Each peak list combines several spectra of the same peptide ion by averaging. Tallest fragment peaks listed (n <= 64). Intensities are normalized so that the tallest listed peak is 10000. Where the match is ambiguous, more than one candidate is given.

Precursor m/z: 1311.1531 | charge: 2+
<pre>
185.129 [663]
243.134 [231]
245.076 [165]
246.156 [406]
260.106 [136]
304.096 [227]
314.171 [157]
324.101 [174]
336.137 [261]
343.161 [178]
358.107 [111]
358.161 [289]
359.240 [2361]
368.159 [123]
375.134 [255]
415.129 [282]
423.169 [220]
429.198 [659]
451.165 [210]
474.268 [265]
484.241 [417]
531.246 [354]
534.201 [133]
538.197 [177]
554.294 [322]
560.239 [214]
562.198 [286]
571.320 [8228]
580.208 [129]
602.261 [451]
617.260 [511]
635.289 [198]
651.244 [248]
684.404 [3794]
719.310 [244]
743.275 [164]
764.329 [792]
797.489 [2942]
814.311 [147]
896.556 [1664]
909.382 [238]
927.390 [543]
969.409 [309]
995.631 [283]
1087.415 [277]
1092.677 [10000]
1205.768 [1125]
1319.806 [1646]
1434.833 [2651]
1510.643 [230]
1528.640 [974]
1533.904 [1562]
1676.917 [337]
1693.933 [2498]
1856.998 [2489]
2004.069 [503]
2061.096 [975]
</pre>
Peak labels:
246.16: y2
359.24: y3
474.27: y4
571.32: y5
684.40: y6
797.49: y7
896.56: y8
995.63: y9
1092.68: y10
1205.77: y11
185.13: b2
314.17: b3
429.20: b4
560.24: b5
617.26: b6
764.33: b7
927.39: b8
1087.42: b9
554.29: y5-17
1676.92: y15-18
909.38: b8-18
243.13: internal LE
245.08: internal ED
260.11: internal C(cam)V
304.10: internal DMG
324.10: internal YC(cam)
336.14: internal MGF
358.16: internal LED
368.16: internal GFY
375.13: internal C(cam)VD
423.17: internal YC(cam)V
451.17: internal DMGF
538.20: internal YC(cam)VD
Sequence: ALEDMGFYC(cam)VDN(deam)LPVVLLPDLAR - confident
Molecular formula: C118H185N27O36S2
Protein match: RNase adapter protein RapZ (rapZ, P0A894)
Residues: 20-42
Order taken from the database: A1-L2, V10-N12, A22-R23

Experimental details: Organism(s): Escherichia coli. Fragmentation used: HCD.